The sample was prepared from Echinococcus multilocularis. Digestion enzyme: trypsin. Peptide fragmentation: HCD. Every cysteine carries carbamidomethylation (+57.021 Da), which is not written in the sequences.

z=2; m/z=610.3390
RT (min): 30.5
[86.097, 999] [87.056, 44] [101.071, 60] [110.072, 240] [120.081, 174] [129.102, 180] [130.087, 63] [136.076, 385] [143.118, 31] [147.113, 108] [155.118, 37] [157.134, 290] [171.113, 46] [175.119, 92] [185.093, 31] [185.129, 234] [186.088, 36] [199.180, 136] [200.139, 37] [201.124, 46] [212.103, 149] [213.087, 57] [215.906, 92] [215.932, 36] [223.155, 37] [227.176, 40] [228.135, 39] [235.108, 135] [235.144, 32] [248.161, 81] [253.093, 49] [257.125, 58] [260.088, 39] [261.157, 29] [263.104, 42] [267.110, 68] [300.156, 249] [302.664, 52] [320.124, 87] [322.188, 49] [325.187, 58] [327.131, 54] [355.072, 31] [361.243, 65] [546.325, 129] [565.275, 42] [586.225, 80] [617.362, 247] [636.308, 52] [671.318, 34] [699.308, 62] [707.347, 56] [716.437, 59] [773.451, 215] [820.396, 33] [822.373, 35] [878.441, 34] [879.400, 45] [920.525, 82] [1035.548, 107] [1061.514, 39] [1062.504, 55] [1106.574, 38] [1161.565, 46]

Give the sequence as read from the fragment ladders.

The precursor sits at m/z 610.3390 with charge 2+, so the neutral mass is 1218.663 Da.

From a start of water plus a proton (19.018), the y ions read from the C-terminal end:
y1 147.113: +128.095 = K
y2 248.161: +101.048 = T
y3 361.243: +113.082 = L/I
y5 546.325: +185.082 = possibly A + N, or G + Q (order not shown)
y6 617.362: +71.037 = A
y7 716.437: +99.075 = V
y8 773.451: +57.014 = G
y9 920.525: +147.074 = F
y10 1035.548: +115.023 = D
Delta mass, final y ion to intact peptide (MH+): 184.12 = possibly A + L/I (order not shown)

b ions, from the N-terminus, starting at a proton (1.007):
b2 185.129: +184.122 = possibly A + L/I (order not shown)
b3 300.156: +115.027 = D

The steps fix [184.122 Da]DFGVA[185.082 Da]LTK, where a mass stands for residues that they leave open. L stands for leucine or isoleucine, which have the same mass.

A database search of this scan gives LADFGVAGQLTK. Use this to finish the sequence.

184.122: LA, 184.121 by calculation
185.082: GQ, 185.080 by calculation
Calculated mass 1218.661 Da; observed 1218.663 Da.

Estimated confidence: 99%
What each peak is: L/I immonium at 86.097 | Q immonium at 101.071 | F immonium at 120.081 | y1-H2O at 129.102 | y1-NH3 at 130.087 | internal VA-CO at 143.118 | y1 at 147.113 | a2 at 157.134 | internal VA at 171.113 | b2 at 185.129 | internal GQ at 186.088 | internal GVA at 228.135 | internal DF-CO at 235.108 | y2 at 248.161 | internal AGQ at 257.125 | internal DF at 263.104 | b3 at 300.156 | internal DFG at 320.124 | y3 at 361.243 | y5 at 546.325 | y6 at 617.362 | y7 at 716.437 | y8 at 773.451 | y9 at 920.525 | y10 at 1035.548